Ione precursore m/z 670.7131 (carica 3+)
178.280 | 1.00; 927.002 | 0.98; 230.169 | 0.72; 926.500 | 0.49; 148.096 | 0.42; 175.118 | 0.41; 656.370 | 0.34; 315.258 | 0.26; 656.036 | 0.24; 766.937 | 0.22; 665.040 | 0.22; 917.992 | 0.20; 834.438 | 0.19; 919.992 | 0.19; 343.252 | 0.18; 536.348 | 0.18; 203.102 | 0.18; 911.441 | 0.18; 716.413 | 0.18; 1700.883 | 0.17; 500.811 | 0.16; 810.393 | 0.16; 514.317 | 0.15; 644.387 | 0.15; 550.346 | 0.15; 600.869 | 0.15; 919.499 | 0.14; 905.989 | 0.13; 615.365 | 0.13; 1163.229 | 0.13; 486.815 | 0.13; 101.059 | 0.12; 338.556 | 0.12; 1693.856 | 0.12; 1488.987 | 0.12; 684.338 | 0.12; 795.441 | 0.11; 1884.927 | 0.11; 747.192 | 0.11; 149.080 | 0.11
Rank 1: (+229.16)-IGNEK(+229.16)VTSGSTTTTR - 99%
Modifications: a TMT 6/10/11-plex tag on the N-terminus and a TMT 6/10/11-plex tag on K5
Error: +0.8 ppm
Matched intensity: 36%
Cleavage: one end was not made by the enzyme
Residues whose order the peaks leave open: G2-N3, E4-K5, G9-S10
Ion assignments:
178.280 | 1.00 <n/a>; 927.002 | 0.98 <n/a>; 230.169 | 0.72 <tag ion>; 926.500 | 0.49 <n/a>; 148.096 | 0.42 <n/a>; 175.118 | 0.41 <y(1)>; 656.370 | 0.34 <n/a>; 315.258 | 0.26 <a(1)>; 656.036 | 0.24 <n/a>; 766.937 | 0.22 <b(11)^2>; 665.040 | 0.22 <p-17^3>; 917.992 | 0.20 <n/a>; 834.438 | 0.19 <y(14)^2>; 919.992 | 0.19 <n/a>; 343.252 | 0.18 <b(1)>; 536.348 | 0.18 <n/a>; 203.102 | 0.18 <n/a>; 911.441 | 0.18 <y(9)>; 716.413 | 0.18 <b(10)^2>; 1700.883 | 0.17 <n/a>; 500.811 | 0.16 <b(5)^2>; 810.393 | 0.16 <y(8)>; 514.317 | 0.15 <b(3)>; 644.387 | 0.15 <b(8)^2>; 550.346 | 0.15 <b(6)^2>; 600.869 | 0.15 <b(7)^2>; 919.499 | 0.14 <n/a>; 905.989 | 0.13 <n/a>; 615.365 | 0.13 <n/a>; 1163.229 | 0.13 <n/a>; 486.815 | 0.13 <n/a>; 101.059 | 0.12 <n/a>; 338.556 | 0.12 <n/a>; 1693.856 | 0.12 <n/a>; 1488.987 | 0.12 <n/a>; 684.338 | 0.12 <n/a>; 795.441 | 0.11 <n/a>; 1884.927 | 0.11 <n/a>; 747.192 | 0.11 <n/a>; 149.080 | 0.11 <n/a>

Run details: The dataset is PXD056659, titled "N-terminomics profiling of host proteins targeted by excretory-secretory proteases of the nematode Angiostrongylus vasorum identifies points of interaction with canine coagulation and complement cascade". The study's record names Canis lupus familiaris and Angiostrongylus vasorum. The sample: material: plasma (citrate); health: healthy; tmt channels: Angiostrongylus vasorum ESP-treated and PBS control, 5 dogs each; extract: post-polymer N-terminal peptides (TAILS). The proteins were cleaved with trypsin. Mass spectrometer Orbitrap Fusion Lumos, fragmentation HCD.